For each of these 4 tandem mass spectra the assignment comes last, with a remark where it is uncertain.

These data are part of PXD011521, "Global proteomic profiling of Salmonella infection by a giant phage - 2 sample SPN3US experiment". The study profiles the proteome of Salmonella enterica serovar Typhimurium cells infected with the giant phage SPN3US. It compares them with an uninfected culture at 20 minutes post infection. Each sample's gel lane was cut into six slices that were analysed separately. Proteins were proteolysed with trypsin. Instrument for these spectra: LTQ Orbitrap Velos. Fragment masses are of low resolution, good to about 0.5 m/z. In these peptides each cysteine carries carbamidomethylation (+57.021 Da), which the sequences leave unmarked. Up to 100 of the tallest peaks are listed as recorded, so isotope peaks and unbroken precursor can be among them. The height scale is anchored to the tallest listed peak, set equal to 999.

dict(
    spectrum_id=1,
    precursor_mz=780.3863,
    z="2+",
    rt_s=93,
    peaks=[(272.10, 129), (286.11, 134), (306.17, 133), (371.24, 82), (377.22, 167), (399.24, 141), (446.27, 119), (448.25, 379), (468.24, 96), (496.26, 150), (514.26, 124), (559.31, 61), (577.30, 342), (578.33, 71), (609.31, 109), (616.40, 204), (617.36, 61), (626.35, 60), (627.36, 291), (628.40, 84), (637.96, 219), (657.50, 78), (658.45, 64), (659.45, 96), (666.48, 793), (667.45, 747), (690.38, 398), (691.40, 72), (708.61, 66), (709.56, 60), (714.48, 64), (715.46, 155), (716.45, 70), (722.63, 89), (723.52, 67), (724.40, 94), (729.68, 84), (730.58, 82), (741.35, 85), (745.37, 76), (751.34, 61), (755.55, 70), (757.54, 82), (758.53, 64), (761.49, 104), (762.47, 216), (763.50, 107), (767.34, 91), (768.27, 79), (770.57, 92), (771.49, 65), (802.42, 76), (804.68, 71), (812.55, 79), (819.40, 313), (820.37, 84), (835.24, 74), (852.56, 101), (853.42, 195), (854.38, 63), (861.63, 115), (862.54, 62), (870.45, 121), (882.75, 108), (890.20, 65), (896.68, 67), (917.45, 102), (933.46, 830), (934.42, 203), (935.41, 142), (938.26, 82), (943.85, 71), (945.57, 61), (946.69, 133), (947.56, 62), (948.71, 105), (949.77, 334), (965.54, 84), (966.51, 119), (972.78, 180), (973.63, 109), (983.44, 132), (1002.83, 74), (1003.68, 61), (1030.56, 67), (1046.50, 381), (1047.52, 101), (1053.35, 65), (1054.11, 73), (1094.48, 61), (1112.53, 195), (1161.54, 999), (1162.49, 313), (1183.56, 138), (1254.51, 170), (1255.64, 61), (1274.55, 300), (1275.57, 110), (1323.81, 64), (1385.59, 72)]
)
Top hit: N[Deamidated]GIIDLNELEAAMR
Reliability: 0.98
Backbone bonds with an ion: 11 of 13
Precursor neutral mass: 1558.758 Da
Explained peaks: b3 286.11, y2 306.17, a4 371.24, y3 377.22, b4 399.24, y4 448.25, b5-18 496.26, b5 514.26, y5-18 559.31, y5 577.30, y5 M+1 578.33, b6-18 609.31, b6 627.36, b6 M+1 628.40, y11^2+ 637.96, y6 690.38, y6 M+1 691.40, b7-17 724.40, b7 741.35, y7-17 802.42, y7 819.40, y7 M+1 820.37, b8-17 853.42, b8-17 M+1 854.38, b8 870.45, y8 933.46, y8 M+1 934.42, b9-18 965.54, b9-17 966.51, b9 983.44, y9 1046.50, y9 M+1 1047.52, b10-18 1094.48, b10 1112.53, y10 1161.54, y10 M+1 1162.49, b11 1183.56, b12 1254.51, b12 M+1 1255.64, y11 1274.55, y11 M+1 1275.57, b13 1385.59

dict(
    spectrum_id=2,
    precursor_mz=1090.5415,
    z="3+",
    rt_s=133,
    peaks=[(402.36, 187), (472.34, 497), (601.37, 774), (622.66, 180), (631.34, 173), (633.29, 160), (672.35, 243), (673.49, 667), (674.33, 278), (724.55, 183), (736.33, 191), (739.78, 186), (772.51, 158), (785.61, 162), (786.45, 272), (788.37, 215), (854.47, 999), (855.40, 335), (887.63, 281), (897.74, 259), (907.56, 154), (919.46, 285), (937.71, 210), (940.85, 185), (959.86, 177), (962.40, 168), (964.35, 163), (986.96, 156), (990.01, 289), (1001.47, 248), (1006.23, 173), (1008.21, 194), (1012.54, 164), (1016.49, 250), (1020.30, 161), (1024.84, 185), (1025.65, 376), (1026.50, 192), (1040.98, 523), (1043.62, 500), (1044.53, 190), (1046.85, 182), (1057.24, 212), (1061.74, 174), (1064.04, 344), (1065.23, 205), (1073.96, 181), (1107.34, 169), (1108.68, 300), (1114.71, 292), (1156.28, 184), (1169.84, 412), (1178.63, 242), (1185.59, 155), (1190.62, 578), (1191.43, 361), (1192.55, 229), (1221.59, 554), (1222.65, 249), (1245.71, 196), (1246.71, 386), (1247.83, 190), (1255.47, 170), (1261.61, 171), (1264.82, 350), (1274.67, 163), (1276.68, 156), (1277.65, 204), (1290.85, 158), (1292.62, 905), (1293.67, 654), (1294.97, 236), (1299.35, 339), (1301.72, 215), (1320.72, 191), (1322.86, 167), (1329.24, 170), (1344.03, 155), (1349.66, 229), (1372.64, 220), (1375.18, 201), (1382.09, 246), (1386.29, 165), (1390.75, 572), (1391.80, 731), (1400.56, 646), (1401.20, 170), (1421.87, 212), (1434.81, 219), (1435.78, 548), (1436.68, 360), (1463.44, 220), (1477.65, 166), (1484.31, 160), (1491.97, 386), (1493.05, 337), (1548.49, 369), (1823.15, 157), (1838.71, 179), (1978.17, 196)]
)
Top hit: AGM[Oxidation]VQGLLQEFSLSSQEGVALM[Dioxidation]CLAEALLR
Reliability: 0.90
Backbone bonds with an ion: 18 of 29
Precursor neutral mass: 3268.603 Da
Explained peaks: y4 472.34, y5 601.37, y6 672.35, b7 673.49, b7 M+1 674.33, y7 785.61, b8 786.45, y19^2+ 1040.98, b10 1043.62, b10 M+1 1044.53, y9 1108.68, y21^2+ 1178.63, b11 1190.62, b11 M+1 1191.43, y10 1221.59, y10 M+1 1222.65, y11-18 1274.67, b12 1277.65, y11 1292.62, y11 M+1 1293.67, y23^2+ 1299.35, b13-18 1372.64, b13 1390.75, y12 1391.80, b14 1477.65, b28^2+ 1491.97, b29^2+ 1548.49

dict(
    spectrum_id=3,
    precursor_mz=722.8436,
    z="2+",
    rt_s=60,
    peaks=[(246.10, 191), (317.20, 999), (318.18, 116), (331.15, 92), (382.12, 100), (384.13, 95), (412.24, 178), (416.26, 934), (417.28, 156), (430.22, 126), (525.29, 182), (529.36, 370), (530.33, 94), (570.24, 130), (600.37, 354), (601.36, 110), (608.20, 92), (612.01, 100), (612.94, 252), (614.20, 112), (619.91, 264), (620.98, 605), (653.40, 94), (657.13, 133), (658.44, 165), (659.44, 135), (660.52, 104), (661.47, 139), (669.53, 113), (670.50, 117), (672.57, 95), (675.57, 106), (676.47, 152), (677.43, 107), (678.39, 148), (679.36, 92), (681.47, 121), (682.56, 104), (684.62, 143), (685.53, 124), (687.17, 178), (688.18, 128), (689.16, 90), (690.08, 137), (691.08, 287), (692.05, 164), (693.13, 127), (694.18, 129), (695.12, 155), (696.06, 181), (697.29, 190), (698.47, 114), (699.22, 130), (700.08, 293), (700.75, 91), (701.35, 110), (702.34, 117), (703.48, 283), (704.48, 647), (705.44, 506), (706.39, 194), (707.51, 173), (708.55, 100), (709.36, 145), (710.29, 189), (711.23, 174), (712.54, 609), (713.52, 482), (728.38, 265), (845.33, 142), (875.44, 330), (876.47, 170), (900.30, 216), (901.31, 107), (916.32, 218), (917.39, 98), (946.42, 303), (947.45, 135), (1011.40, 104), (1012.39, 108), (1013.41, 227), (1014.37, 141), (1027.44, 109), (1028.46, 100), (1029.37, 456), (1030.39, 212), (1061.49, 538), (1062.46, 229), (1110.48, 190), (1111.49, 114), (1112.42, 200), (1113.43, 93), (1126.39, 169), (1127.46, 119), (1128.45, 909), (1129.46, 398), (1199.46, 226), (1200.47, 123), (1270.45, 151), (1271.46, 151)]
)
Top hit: GFYDAM[Dioxidation]QALVAAR
Reliability: 0.80
Precursor neutral mass: 1443.673 Da
Explained peaks: y2 246.10, y3 317.20, y4 416.26, y4 M+1 417.28, y5 529.36, y5 M+1 530.33, y6 600.37, y6 M+1 601.36, y11^2+ 620.98, b6-18 699.22, y7 728.38, b7 845.33, b8 916.32, b8 M+1 917.39, b9-18 1011.40, b9-17 1012.39, b9 1029.37, b9 M+1 1030.39, b10-18 1110.48, b10 1128.45, b10 M+1 1129.46, b11 1199.46, b11 M+1 1200.47

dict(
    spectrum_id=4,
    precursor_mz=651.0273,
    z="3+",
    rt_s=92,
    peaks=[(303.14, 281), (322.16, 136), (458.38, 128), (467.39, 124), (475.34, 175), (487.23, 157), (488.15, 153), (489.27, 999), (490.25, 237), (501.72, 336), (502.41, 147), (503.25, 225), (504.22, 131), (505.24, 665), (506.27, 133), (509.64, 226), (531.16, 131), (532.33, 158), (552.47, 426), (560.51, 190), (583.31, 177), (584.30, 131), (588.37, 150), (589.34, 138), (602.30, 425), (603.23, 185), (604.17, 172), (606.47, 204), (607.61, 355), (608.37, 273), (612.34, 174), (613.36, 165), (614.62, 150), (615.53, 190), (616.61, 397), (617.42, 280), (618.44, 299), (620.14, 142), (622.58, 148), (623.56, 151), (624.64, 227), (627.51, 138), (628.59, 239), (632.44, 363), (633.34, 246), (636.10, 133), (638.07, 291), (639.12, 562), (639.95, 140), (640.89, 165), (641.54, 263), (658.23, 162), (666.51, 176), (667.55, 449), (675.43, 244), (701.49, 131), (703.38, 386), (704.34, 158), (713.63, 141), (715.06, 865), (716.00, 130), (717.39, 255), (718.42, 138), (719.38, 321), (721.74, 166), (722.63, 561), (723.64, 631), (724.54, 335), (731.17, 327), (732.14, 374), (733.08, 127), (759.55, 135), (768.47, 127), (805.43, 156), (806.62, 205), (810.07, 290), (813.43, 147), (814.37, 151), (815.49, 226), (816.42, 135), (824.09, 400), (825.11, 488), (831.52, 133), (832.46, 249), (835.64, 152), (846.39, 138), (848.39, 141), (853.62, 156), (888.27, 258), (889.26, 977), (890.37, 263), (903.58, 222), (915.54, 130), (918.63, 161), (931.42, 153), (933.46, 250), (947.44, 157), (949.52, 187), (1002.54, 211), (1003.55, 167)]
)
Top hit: LAHPIIPFITETIW[Oxidation]QR
Reliability: 0.60
Precursor neutral mass: 1950.060 Da
Explained peaks: y2 303.14, b3 322.16, y3-18 487.23, b9^2+ 501.72, y3 505.24, y3 M+1 506.27, b5 532.33, b10^2+ 552.47, b12^2+ 667.55, b13-18^2+ 715.06, y5 719.38, y13^2+ 815.49, b14^2+ 825.11, y6 848.39, b15^2+ 889.26, y7-18 931.42, y7 949.52, b9 1002.54, b9 M+1 1003.55